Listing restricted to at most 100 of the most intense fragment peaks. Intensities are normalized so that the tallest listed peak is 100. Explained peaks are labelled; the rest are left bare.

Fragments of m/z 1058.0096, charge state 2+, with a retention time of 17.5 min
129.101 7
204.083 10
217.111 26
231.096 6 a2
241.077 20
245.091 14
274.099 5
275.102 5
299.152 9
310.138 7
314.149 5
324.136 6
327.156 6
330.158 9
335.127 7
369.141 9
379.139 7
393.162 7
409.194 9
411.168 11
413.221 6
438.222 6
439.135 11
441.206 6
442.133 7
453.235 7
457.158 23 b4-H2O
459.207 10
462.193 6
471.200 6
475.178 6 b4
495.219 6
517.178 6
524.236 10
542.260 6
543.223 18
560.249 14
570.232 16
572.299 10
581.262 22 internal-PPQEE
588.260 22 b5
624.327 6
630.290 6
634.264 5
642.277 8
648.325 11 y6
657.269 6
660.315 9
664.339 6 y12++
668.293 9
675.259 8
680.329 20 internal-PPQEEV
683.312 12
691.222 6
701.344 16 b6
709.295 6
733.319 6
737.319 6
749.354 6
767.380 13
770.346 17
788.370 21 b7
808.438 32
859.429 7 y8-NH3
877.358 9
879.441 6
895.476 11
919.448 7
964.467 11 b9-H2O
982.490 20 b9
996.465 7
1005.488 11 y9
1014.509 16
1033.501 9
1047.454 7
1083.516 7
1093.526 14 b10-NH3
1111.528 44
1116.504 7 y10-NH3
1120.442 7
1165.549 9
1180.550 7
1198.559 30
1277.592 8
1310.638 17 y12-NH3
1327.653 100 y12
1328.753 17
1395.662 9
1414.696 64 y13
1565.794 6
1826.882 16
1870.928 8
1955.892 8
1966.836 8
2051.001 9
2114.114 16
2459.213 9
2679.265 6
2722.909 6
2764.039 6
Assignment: EETDLISPPQEEVKSSEPT
Reliability: 90%
Formula: C89H143N21O38 | Bond coverage: 7 of 18 | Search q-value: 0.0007 | Protein: Trans-Golgi network integral membrane protein 2 (TGOLN2, O43493) | Position in protein: 300-318 | Organism: Homo sapiens | Neutral mass: 2114.005 Da

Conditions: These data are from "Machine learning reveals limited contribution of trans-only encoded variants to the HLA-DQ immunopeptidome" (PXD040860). Sampled organism(s): Homo sapiens. Sample conditions: run type: fraction series; strain: IHW09031; material: HLA-homozygous B lymphoblastoid cells; medium: RPMI with 15% fetal bovine serum and sodium pyruvate; extract: HLA-DQ-bound peptides (SPVL3 antibody affinity eluate); fraction: RP-HPLC fraction 19. Enzyme: none (no digestion step). The experiment used TripleTOF 5600 as its mass spectrometer.